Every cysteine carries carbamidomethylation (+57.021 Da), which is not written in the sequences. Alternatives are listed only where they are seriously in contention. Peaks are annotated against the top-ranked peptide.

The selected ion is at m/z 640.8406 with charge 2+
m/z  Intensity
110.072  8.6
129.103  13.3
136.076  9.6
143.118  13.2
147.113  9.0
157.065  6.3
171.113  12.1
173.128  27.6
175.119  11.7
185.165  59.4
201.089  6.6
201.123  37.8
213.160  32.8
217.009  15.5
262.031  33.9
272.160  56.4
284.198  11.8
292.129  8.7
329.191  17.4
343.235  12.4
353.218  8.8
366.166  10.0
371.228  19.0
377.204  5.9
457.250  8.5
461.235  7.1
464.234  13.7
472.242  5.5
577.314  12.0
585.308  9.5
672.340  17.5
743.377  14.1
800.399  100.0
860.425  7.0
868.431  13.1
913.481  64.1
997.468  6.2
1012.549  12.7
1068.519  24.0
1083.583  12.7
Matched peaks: y1 (147.113); y3 (377.204); y4 (464.234); y5 (577.314); y7 (868.431); y8 (997.468); y9 (1068.519); b2 (213.160); b3 (284.198); y1-18 (129.103); a2 (185.165); immonium Y (136.076)
Match: VLAEYQLSTEK
Assignment confidence: confident
Calculated mass: 1279.6660 Da; Error: +0.5 ppm; Explained intensity: 27%; Bond coverage: 7 of 10; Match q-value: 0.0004; Neutral mass: 1279.667 Da

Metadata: Proteins were subjected to digestion with trypsin. Recorded with HCD fragmentation (instrument: Q Exactive).